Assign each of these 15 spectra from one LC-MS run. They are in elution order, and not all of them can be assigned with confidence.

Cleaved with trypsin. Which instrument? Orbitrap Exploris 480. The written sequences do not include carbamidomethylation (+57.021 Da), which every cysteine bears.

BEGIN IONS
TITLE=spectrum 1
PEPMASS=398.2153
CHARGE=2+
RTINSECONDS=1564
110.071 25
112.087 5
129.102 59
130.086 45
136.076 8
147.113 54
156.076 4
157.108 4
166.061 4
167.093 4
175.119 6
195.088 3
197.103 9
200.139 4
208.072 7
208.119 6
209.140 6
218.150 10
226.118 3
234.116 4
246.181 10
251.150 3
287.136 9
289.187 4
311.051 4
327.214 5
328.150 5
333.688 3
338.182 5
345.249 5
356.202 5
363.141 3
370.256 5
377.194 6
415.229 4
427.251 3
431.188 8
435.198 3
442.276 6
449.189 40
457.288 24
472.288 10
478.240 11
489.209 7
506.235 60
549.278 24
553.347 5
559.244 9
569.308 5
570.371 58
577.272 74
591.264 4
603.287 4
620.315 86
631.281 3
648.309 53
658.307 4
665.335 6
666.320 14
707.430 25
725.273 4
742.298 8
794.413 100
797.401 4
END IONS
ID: RGYEAAK via the M+1 peak, probability 0.90
Share of listed intensity explained: 62%
Fragment assignments: 147.113 y1, 218.150 y2, 289.187 y3, 377.194 b3, 506.235 b4, 577.272 b5, 648.309 b6, 129.102 y1-H2O, 130.086 y1-NH3, 200.139 y2-H2O, 197.103 b2-NH3, 489.209 b4-NH3, 631.281 b6-NH3, 478.240 a4, 549.278 a5, 620.315 a6, 794.413 p, 112.087 immonium R-NH3, 136.076 immonium Y

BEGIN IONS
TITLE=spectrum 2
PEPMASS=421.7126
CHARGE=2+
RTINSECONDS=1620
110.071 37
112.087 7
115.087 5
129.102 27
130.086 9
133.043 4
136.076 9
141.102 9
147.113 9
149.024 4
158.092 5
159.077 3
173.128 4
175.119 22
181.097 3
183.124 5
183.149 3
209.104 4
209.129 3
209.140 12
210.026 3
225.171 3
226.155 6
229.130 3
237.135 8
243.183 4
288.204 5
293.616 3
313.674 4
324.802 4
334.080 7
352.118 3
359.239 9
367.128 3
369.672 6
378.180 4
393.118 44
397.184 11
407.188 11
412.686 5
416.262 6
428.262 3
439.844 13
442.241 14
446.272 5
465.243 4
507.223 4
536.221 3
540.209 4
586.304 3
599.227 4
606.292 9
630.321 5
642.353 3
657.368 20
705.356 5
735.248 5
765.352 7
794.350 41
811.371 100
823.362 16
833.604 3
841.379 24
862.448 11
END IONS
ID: HVVEACK, probability 0.80
Fragment assignments: 147.113 y1, 378.180 y3, 507.223 y4, 606.292 y5, 705.356 y6, 237.135 b2, 465.243 b4, 129.102 y1-H2O, 130.086 y1-NH3, 209.140 a2, 110.071 immonium H, 133.043 immonium C(cam)

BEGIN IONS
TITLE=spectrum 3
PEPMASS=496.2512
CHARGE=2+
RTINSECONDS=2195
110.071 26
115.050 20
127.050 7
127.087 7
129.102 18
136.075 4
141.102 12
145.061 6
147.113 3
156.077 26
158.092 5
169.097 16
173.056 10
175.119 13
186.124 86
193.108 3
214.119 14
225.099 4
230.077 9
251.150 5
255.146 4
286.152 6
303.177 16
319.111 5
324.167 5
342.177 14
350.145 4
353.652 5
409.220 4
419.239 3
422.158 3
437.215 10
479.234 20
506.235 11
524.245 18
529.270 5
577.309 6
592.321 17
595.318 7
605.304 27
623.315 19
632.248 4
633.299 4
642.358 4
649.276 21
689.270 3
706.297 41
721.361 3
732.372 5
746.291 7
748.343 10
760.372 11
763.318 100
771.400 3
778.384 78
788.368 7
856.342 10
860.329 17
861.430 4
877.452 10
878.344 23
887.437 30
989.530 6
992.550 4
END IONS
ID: NVGELHSVH, probability 0.99
Share of listed intensity explained: 36%; Termini: one end was not made by the enzyme
Fragment assignments: 156.077 y1, 255.146 y2, 342.177 y3, 479.234 y4, 592.321 y5, 721.361 y6, 778.384 y7, 877.452 y8, 214.119 b2, 324.167 y3-H2O, 760.372 y7-H2O, 633.299 b6-NH3, 186.124 a2, 437.215 internal GELH, 110.071 immonium H

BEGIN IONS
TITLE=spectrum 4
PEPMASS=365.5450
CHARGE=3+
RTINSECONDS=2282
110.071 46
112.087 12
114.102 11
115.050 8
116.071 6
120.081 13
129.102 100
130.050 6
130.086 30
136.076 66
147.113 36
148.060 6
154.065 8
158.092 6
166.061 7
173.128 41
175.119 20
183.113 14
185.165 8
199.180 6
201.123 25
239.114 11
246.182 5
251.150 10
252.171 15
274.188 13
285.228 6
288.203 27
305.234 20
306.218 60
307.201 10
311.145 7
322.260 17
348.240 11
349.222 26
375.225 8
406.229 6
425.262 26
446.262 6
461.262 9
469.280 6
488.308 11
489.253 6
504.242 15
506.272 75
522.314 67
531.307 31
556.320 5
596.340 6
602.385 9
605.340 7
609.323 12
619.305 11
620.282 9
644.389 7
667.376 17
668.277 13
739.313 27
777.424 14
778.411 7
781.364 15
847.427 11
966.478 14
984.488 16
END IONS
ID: SLVQAGTYKK, probability 0.85
Share of listed intensity explained: 30%; Termini: one end was not made by the enzyme
Fragment assignments: 147.113 y1, 596.340 y5, 667.376 y6, 201.123 b2, 129.102 y1-H2O, 130.086 y1-NH3, 777.424 y7-H2O, 778.411 y7-NH3, 183.113 b2-H2O, 173.128 a2, 136.076 immonium Y

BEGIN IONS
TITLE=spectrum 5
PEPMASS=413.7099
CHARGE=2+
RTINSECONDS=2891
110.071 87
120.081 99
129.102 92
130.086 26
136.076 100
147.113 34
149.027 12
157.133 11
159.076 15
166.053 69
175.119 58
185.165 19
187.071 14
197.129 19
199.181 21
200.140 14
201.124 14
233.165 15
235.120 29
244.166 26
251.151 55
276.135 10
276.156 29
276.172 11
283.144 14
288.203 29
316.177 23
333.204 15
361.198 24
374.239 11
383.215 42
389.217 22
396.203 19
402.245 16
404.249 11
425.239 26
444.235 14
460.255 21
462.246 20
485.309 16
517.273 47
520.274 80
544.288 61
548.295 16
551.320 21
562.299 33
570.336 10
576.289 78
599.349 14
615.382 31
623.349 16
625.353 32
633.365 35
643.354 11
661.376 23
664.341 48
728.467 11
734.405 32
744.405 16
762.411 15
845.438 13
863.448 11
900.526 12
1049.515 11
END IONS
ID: HPVIDVM(+15.99), probability 0.95
Share of listed intensity explained: 20%; Termini: one end was not made by the enzyme
Fragment assignments: 166.053 y1, 235.120 b2, 562.299 b5, 661.376 b6, 201.124 y2-CH4SO, 625.353 y6-CH4SO, 316.177 b3-H2O, 544.288 b5-H2O, 643.354 b6-H2O, 110.071 immonium H

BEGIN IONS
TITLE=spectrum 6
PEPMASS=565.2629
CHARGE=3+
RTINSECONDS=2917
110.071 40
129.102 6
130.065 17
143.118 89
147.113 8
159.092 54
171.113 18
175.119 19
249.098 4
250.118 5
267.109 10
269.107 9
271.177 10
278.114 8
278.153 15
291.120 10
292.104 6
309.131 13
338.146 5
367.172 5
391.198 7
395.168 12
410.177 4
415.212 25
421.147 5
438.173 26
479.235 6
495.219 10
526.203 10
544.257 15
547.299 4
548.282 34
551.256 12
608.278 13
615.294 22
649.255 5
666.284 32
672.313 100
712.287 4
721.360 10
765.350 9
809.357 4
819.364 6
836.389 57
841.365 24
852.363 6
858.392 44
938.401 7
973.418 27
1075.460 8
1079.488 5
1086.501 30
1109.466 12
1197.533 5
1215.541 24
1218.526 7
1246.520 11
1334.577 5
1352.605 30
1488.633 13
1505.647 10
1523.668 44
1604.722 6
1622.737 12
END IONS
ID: AVGNHELDWGAEHMK, probability 0.99
Share of listed intensity explained: 75%; Termini: one end was not made by the enzyme
Fragment assignments: 147.113 y1, 278.153 y2, 415.212 y3, 544.257 y4, 615.294 y5, 672.313 y6, 858.392 y7, 973.418 y8, 1086.501 y9, 1215.541 y10, 1352.605 y11, 1523.668 y13, 1622.737 y14, 171.113 b2, 479.235 b5, 608.278 b6, 721.360 b7, 836.389 b8, 1079.488 b10, 129.102 y1-H2O, 841.365 y7-NH3, 1197.533 y10-H2O, 1505.647 y13-H2O, 1604.722 y14-H2O, 819.364 b8-NH3, 143.118 a2, 249.098 internal HE-H2O, 267.109 internal HE, 269.107 internal HM, 309.131 internal GNH, 338.146 internal AEH, 395.168 internal GAEH, 438.173 internal GNHE, 495.219 internal HELD, 110.071 immonium H, 159.092 immonium W

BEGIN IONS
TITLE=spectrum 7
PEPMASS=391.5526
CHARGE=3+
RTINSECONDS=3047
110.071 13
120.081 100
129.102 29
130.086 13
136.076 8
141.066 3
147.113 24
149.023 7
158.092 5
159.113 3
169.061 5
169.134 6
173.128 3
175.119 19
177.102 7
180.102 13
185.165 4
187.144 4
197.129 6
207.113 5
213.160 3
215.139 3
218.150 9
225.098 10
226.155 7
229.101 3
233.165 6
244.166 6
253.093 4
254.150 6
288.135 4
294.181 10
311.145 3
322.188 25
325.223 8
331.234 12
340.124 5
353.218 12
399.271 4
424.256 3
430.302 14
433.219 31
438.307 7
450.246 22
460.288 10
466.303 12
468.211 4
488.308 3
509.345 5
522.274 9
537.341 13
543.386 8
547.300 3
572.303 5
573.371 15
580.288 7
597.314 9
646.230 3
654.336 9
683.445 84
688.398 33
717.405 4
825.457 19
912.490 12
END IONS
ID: FISHDLSVVR, probability 0.99
Share of listed intensity explained: 31%; Termini: one end was not made by the enzyme
Fragment assignments: 175.119 y1, 460.288 y4, 573.371 y5, 688.398 y6, 825.457 y7, 912.490 y8, 158.092 y1-NH3, 233.165 a2, 340.124 internal SHD, 110.071 immonium H, 120.081 immonium F

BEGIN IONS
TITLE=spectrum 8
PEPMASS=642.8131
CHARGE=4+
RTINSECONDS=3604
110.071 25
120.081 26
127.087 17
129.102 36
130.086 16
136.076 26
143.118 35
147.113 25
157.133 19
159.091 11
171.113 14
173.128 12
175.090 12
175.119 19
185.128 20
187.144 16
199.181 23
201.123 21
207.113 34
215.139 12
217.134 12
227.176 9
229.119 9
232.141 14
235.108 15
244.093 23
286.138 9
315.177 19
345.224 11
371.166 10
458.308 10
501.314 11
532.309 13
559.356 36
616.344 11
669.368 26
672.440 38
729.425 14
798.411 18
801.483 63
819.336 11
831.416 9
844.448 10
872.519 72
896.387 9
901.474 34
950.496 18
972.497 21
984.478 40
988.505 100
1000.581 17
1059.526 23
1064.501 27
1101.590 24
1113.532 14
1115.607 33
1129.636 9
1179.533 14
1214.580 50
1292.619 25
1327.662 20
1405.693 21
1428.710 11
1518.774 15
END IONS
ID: NANTHVSNGPFTLTEWEHNASIK via the M+1 peak, probability 0.70; or NANTHVSN(+0.98)GPFTLTEWEHNASIK, probability 0.15
The extra dalton could be deamidation or an isotope peak.
Fragment assignments (top candidate): 147.113 y1, 532.309 y5, 669.368 y6, 798.411 y7, 1113.532 y9, 1214.580 y10, 1327.662 y11, 1428.710 y12, 129.102 y1-H2O, 130.086 y1-NH3, 201.123 y4-NH3(2+), 110.071 immonium H, 120.081 immonium F, 159.091 immonium W

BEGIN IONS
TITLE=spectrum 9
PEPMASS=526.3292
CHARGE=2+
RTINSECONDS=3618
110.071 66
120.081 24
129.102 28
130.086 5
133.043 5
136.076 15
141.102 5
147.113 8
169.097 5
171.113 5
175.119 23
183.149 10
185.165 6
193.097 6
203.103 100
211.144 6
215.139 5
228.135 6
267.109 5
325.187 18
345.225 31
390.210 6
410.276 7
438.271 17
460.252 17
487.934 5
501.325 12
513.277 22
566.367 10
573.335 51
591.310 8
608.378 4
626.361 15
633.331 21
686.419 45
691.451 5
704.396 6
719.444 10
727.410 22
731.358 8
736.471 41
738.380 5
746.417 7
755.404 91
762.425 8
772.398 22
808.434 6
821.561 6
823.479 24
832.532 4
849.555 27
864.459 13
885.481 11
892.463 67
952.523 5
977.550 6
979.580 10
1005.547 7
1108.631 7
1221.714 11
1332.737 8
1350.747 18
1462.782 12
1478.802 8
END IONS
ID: IGLKPINIPS, probability 0.50
Fragment assignments: 203.103 y2, 171.113 b2, 736.471 b7, 849.555 b8, 719.444 b7-NH3, 832.532 b8-NH3, 821.561 a8

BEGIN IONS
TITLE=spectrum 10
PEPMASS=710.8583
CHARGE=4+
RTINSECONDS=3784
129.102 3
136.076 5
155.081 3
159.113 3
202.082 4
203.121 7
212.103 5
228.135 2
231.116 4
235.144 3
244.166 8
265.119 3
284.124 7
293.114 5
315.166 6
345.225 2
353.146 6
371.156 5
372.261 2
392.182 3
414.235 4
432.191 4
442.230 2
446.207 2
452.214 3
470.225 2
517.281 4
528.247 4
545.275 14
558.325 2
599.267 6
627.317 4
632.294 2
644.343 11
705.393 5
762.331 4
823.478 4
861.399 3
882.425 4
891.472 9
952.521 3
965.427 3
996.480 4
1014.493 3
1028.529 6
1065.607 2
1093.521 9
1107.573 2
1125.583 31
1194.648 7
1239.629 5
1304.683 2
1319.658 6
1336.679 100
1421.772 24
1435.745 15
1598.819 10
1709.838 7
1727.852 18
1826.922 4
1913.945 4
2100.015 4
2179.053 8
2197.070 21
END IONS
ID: MVSNIVPGESVEYVPNPHWFGEKPK, probability 0.99
Share of listed intensity explained: 82%; Termini: one end was not made by the enzyme
Fragment assignments: 244.166 y2, 372.261 y3, 558.325 y5, 705.393 y6, 891.472 y7, 1028.529 y8, 1125.583 y9, 1239.629 y10, 1336.679 y11, 1435.745 y12, 1598.819 y13, 1727.852 y14, 1826.922 y15, 1913.945 y16, 2100.015 y18, 2197.070 y19, 231.116 b2, 432.191 b4, 545.275 b5, 644.343 b6, 1014.493 b10, 129.102 y1-H2O, 1107.573 y9-H2O, 1319.658 y11-NH3, 1709.838 y14-H2O, 2179.053 y19-H2O, 528.247 b5-NH3, 627.317 b6-NH3, 996.480 b10-H2O, 203.121 a2, 517.281 a5, 155.081 internal PG, 202.082 internal SN, 212.103 internal PN, 228.135 internal NI, 265.119 internal EY-CO, 284.124 internal PGE, 293.114 internal EY, 315.166 internal SNI, 371.156 internal PGES, 392.182 internal VEY, 414.235 internal VSNI, 470.225 internal PGESV, 599.267 internal PGESVE, 632.294 internal PNPHW, 136.076 immonium Y

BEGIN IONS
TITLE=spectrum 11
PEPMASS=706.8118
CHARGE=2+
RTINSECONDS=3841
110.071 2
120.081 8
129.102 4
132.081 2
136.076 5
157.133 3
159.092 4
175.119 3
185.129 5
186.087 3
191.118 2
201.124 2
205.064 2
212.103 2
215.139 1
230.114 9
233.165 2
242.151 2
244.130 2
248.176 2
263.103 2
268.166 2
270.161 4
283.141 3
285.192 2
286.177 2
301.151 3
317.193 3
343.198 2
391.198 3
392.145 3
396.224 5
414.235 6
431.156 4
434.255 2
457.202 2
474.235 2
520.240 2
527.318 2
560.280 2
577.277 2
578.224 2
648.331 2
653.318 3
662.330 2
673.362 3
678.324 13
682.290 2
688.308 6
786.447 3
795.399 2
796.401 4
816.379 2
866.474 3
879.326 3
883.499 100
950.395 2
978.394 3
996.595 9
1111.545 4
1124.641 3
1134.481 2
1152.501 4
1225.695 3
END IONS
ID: FDSDYHNVVGM(+15.99)L, probability 0.60
Fragment assignments: 648.331 y6, 263.103 b2, 879.326 b7, 978.394 b8, 1134.481 b10, 215.139 y2-CH4SO, 431.156 b7-H2O(2+), 950.395 a8, 110.071 immonium H, 120.081 immonium F, 136.076 immonium Y

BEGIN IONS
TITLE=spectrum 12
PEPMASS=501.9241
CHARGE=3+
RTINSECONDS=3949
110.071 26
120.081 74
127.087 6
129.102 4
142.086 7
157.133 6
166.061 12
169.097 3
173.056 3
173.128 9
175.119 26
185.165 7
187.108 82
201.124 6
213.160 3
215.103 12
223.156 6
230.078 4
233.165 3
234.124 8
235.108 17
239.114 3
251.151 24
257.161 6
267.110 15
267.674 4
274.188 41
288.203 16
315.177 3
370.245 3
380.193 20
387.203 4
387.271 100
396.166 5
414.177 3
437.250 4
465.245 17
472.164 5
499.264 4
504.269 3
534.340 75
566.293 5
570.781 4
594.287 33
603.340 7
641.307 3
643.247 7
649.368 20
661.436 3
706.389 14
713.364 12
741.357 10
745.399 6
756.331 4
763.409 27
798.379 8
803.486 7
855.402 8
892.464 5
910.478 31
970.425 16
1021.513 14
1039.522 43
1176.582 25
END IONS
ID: DVIHEFDGGFIVR, probability 0.90; or DVIHEFGDGFIVR, probability 0.10
The order of two neighbouring residues is in doubt.
Share of listed intensity explained: 80%; Termini: one end was not made by the enzyme
Fragment assignments (top candidate): 175.119 y1, 274.188 y2, 387.271 y3, 534.340 y4, 267.674 y4(2+), 763.409 y7, 910.478 y8, 1039.522 y9, 1176.582 y10, 215.103 b2, 465.245 b4, 594.287 b5, 741.357 b6, 970.425 b9, 257.161 y2-NH3, 370.245 y3-NH3, 745.399 y7-H2O, 892.464 y8-H2O, 1021.513 y9-H2O, 187.108 a2, 437.250 a4, 566.293 a5, 713.364 a6, 173.056 internal DG, 185.165 internal VI-CO, 213.160 internal VI, 223.156 internal IH-CO, 230.078 internal DGG, 239.114 internal HE-CO, 251.151 internal IH, 267.110 internal HE, 380.193 internal IHE, 396.166 internal HEF-H2O, 414.177 internal HEF, 110.071 immonium H, 120.081 immonium F

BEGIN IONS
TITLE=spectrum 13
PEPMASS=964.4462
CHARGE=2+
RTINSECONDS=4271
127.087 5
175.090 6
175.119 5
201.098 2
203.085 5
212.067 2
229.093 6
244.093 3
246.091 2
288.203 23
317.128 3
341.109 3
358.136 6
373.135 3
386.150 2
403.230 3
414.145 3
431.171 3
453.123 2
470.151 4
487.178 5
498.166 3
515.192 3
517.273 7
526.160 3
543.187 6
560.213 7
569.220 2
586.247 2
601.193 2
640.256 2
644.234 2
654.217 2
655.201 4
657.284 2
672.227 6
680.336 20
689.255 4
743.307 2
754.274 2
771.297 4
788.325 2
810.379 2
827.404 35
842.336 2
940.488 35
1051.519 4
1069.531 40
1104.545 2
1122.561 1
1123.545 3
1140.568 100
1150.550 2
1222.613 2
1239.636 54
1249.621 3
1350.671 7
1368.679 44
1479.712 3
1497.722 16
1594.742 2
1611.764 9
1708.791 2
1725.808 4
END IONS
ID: AMNNEEVAELFYNDLR, probability 0.99
Share of listed intensity explained: 90%; Termini: one end was not made by the enzyme
Fragment assignments: 175.119 y1, 288.203 y2, 403.230 y3, 517.273 y4, 680.336 y5, 827.404 y6, 940.488 y7, 1069.531 y8, 1140.568 y9, 1239.636 y10, 1368.679 y11, 1497.722 y12, 1611.764 y13, 1725.808 y14, 203.085 b2, 317.128 b3, 431.171 b4, 560.213 b5, 689.255 b6, 788.325 b7, 810.379 y6-NH3, 1051.519 y8-H2O, 1122.561 y9-H2O, 1123.545 y9-NH3, 1222.613 y10-NH3, 1350.671 y11-H2O, 1479.712 y12-H2O, 1594.742 y13-NH3, 1708.791 y14-NH3, 414.145 b4-NH3, 543.187 b5-NH3, 672.227 b6-NH3, 771.297 b7-NH3, 842.336 b8-NH3, 175.090 a2, 201.098 internal NN-CO, 229.093 internal NN, 244.093 internal NE, 246.091 internal MN, 358.136 internal NNE, 373.135 internal NEE, 487.178 internal NNEE

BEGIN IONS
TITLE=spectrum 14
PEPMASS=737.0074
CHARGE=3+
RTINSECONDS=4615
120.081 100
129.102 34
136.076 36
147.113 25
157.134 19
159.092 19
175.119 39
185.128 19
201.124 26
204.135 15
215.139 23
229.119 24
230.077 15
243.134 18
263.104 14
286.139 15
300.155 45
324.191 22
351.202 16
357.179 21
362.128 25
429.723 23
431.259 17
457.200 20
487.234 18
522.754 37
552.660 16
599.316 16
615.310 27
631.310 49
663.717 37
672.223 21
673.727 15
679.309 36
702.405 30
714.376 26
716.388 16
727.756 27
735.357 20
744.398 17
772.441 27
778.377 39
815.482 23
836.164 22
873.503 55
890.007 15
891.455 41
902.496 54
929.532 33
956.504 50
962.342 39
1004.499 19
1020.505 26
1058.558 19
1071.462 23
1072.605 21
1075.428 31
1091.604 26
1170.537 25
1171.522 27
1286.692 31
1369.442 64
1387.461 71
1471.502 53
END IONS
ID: QDMVDDEELIELVEM(+15.99)EVR via the M+1 peak, probability 0.90
Share of listed intensity explained: 19%
Fragment assignments: 175.119 y1, 679.309 y5, 778.377 y6, 891.455 y7, 1020.505 y8, 962.342 b8, 1075.428 b9, 615.310 y5-CH4SO, 714.376 y6-CH4SO, 956.504 y8-CH4SO

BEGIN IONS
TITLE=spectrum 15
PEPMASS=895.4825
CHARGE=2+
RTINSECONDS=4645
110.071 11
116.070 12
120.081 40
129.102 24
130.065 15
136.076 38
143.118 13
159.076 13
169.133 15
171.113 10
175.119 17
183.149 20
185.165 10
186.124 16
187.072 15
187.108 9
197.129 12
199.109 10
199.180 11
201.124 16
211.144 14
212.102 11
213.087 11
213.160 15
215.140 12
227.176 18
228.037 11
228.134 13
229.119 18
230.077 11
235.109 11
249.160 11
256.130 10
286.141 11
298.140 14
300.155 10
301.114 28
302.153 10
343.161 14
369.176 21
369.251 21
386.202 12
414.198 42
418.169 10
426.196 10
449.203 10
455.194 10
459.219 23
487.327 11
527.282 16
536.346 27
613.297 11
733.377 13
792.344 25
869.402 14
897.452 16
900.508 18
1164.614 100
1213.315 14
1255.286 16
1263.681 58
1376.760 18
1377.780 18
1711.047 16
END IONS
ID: GGDALLVGDDVLEYIIK, probability 0.90
Share of listed intensity explained: 34%; Termini: one end was not made by the enzyme
Fragment assignments: 536.346 y4, 1164.614 y10, 1263.681 y11, 1376.760 y12, 230.077 b3, 301.114 b4, 414.198 b5, 527.282 b6, 129.102 y1-H2O, 386.202 a5, 300.155 internal DAL, 136.076 immonium Y